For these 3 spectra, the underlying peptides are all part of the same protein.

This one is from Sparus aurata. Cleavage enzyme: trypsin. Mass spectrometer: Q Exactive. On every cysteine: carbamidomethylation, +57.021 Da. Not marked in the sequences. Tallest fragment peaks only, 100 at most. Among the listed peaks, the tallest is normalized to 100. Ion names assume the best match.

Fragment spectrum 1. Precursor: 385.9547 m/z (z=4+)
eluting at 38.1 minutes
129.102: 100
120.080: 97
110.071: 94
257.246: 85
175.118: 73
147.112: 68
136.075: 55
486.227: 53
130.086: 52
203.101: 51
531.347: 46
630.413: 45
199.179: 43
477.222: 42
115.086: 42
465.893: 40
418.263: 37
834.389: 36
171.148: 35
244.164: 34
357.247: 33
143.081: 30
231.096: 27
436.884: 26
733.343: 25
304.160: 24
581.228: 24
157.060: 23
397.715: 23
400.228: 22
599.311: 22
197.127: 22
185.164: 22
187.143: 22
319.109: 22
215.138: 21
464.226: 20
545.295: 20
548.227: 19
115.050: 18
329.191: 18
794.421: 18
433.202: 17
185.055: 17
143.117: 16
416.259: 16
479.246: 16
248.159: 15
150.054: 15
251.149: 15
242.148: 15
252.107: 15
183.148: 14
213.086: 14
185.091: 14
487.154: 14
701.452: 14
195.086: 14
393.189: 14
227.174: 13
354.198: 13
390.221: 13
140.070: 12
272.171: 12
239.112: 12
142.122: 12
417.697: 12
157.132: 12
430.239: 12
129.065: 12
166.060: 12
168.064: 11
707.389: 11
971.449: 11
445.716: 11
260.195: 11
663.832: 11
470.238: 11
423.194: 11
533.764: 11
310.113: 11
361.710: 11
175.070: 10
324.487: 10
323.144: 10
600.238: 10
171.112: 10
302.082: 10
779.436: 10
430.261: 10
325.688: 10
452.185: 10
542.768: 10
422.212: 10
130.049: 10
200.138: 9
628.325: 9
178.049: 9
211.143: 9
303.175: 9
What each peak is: y1 (175.118), y2 (304.160), y3 (433.202), y4 (548.227), y6 (733.343), y7 (834.389), y7²⁺ (417.697), y8 (971.449), y8²⁺ (486.227), y8³⁺ (324.487), y9²⁺ (542.768), y10²⁺ (599.311), y11²⁺ (663.832), b2 (215.138), y8-H2O²⁺ (477.222), y9-H2O²⁺ (533.764), b2-H2O (197.127), a2 (187.143), imm(H) (110.071)
Top candidate: LTELIHTGKDEER
Confidence: 99%
Apparently also in the isolation window: NHAEELAAM(ox)R, charge 3, m/z 386.52; its peaks: b2 (252.107), b3 (323.144), y3 (393.189), b4 (452.185), y4 (464.226), b5 (581.228)

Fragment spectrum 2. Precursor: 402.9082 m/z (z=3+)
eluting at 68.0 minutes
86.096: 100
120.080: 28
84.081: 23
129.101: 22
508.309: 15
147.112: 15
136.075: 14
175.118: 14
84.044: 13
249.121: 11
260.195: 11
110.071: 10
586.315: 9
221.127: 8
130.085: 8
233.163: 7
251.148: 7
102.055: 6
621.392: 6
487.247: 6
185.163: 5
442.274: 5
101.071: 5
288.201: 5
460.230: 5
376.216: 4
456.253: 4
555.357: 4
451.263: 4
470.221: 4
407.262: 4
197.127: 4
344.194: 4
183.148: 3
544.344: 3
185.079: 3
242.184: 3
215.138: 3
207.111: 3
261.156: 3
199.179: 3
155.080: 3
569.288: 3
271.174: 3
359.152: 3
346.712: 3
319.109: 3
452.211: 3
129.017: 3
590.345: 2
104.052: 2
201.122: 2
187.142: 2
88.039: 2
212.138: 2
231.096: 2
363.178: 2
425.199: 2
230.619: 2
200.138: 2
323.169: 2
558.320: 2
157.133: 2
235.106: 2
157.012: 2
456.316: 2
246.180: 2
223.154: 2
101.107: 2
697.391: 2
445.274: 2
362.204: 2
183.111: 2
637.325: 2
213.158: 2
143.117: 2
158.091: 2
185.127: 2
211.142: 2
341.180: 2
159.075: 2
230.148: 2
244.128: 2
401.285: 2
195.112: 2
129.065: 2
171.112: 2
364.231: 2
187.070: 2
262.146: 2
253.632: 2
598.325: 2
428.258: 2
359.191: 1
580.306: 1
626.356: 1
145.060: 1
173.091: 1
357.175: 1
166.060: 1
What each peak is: y1 (147.112), y2 (260.195), y3 (407.262), y4 (508.309), y5 (621.392), b2 (230.148), b3 (359.191), b4 (487.247), b4²⁺ (244.128), b5 (586.315), y1-H2O (129.101), y1-NH3 (130.085), y2-H2O (242.184), b2-H2O (212.138), b3-H2O (341.180), b4-NH3 (470.221), b5-NH3 (569.288), a1 (101.107), a5 (558.320), internal VI-CO (185.163), internal IT-CO (187.142), internal IT-H2O (197.127), internal VI (213.158), internal IT (215.138), internal TF-CO (221.127), internal TE (231.096), internal FL-CO (233.163), internal TF (249.121), internal FL (261.156), internal ITF-H2O (344.194), internal EQV (357.175), internal TEQ (359.152), internal ITF (362.204), imm(E-H2O) (84.044), imm(K-NH3) (84.081), imm(L/I) (86.096), imm(Q) (101.071), imm(E) (102.055), imm(F) (120.080)
Top candidate: KTEQVITFLK
Confidence: 99%
Apparently also in the isolation window: IRGELGEYIR, charge 3, m/z 402.56; its peaks: y1 (175.118), y2 (288.201), y3 (451.263), b4 (456.253), y4 (580.306), b6 (626.356), y5 (637.325)

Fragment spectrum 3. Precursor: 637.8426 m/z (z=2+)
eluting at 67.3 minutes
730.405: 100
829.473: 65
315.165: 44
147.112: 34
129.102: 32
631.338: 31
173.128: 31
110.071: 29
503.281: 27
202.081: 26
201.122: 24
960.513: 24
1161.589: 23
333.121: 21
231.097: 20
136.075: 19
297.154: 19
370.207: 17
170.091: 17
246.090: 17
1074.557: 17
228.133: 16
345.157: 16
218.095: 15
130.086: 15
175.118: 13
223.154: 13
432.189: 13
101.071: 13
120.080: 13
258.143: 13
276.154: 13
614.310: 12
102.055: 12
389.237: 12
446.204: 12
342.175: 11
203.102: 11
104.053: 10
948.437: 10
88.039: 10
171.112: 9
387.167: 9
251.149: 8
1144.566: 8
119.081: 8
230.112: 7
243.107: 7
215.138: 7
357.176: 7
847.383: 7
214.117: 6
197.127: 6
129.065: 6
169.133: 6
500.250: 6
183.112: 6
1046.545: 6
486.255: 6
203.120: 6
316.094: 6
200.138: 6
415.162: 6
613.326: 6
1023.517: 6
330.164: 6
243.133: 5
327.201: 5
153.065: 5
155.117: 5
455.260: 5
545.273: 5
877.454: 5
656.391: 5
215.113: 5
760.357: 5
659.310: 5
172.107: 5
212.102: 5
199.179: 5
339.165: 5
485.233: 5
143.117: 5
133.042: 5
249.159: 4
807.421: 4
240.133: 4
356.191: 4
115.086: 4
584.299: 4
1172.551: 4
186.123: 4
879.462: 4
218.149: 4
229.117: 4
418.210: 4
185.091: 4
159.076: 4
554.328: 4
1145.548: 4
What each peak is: y1 (147.112), y2 (276.154), y3 (389.237), y4 (503.281), y5 (631.338), y6 (730.405), y7 (829.473), y8 (960.513), y9 (1074.557), y10 (1161.589), b2 (201.122), b3 (315.165), b4 (446.204), b5 (545.273), y1-H2O (129.102), y1-NH3 (130.086), y2-H2O (258.143), y4-NH3 (486.255), y5-H2O (613.326), y5-NH3 (614.310), y10-NH3 (1144.566), b2-H2O (183.112), b3-H2O (297.154), a2 (173.128), a4 (418.210), internal VQ-CO (200.138), internal SN (202.081), internal QN-CO (215.113), internal LE-CO (215.138), internal NM-CO (218.095), internal VQ (228.133), internal QN (243.107), internal LE (243.133), internal NM (246.090), internal VVQ (327.201), internal SNM (333.121), internal NLE-H2O (339.165), internal VQN (342.175), internal NMV (345.157), internal QNL (356.191), internal NLE (357.176), internal SNMV (432.189), internal VQNL (455.260), internal QNLE (485.233), imm(Q) (101.071), imm(E) (102.055), imm(M) (104.053)
Top candidate: ISNMVVQNLEK
Confidence: 99%

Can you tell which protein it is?
Protein phosphatase 6, regulatory subunit 2a (PPP6R2, A0A671Y9Z8).

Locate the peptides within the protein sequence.
KTEQVITFLK (135-144), LTELIHTGKDEER (195-207), ISNMVVQNLEK (488-498).

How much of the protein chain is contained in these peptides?
The coverage comes to 34 of 893 residues, or 4%.